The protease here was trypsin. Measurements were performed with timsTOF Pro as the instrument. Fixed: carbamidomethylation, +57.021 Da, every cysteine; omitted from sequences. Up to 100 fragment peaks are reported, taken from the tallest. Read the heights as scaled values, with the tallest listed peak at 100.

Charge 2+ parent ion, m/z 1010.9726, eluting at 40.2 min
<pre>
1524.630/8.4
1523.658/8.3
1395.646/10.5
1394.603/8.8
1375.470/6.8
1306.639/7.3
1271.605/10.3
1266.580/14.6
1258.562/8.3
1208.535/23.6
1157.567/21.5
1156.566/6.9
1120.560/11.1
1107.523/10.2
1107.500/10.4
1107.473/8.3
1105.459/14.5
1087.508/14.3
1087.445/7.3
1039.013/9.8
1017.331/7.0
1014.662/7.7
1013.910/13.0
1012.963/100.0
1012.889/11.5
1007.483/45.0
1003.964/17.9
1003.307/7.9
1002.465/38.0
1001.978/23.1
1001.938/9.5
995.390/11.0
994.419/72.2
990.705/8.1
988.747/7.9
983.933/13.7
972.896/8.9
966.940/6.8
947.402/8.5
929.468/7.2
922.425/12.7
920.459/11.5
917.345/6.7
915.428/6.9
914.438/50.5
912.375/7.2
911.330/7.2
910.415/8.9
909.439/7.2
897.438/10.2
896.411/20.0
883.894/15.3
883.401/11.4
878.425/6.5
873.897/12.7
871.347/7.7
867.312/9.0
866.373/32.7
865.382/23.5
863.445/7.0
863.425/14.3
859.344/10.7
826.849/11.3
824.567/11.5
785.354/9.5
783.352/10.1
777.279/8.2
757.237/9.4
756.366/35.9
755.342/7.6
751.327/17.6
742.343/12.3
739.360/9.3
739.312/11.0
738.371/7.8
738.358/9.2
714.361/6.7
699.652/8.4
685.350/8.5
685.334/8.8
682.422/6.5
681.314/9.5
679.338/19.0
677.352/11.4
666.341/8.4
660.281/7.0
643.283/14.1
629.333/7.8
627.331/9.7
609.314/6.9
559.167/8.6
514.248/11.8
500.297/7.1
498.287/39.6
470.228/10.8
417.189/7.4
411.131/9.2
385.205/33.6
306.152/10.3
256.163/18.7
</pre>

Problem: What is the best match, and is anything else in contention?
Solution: LAALEEEGTLENADSTAMR
Est. probability: 99%

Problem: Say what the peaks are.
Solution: y2 = 306.152 | y7 = 751.327 | y8 = 865.382 | y9 = 994.419 | y10 = 1107.500 | y11 = 1208.535 | y13 = 1394.603 | y14 = 1523.658 | y15²⁺ = 826.849 | y16²⁺ = 883.401 | b3 = 256.163 | b5 = 498.287 | b6 = 627.331 | b7 = 756.366 | b9 = 914.438 | b11 = 1156.566 | y17-NH3²⁺ = 910.415 | b6-H2O = 609.314 | b7-H2O = 738.371 | b9-H2O = 896.411 | prec-H2O²⁺ = 1001.978 | prec-NH3²⁺ = 1002.465 | int. AALE = 385.205

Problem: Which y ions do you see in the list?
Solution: y2, y7, y8, y9, y10, y11, y13, y14, y15 and y16.